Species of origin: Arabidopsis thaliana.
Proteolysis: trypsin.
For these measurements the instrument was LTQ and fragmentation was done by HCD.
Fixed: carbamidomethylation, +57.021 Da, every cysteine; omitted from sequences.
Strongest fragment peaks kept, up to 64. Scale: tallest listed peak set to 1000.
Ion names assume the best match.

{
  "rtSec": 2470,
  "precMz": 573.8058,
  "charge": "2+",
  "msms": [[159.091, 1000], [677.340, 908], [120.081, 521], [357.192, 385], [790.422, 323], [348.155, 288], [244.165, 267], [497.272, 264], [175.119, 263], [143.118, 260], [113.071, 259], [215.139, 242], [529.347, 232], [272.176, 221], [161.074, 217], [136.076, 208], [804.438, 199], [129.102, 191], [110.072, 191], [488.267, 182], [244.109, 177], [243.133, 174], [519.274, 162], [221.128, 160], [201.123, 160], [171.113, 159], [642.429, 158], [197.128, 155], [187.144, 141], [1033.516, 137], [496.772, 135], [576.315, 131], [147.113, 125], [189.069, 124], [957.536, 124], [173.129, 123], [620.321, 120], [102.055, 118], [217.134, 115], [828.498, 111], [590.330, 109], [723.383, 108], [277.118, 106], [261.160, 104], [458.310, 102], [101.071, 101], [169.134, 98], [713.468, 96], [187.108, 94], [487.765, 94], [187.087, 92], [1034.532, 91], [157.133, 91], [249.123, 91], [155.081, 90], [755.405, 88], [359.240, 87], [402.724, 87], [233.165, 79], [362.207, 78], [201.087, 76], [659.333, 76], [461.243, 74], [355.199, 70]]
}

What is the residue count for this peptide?
A total of 11 residues.

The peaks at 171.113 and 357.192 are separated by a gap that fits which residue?
Gap of 186.079 observed, consistent with residue mass 186.079 for tryptophan (W).

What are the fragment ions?
175.119: y1
519.274: y5
620.321: y6
677.340: y7
790.422: y8
1033.516: y10
171.113: b2
357.192: b3
659.333: y7-H2O
143.118: a2
159.091: imm W

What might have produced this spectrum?
1. IGWIGTGVMGR | high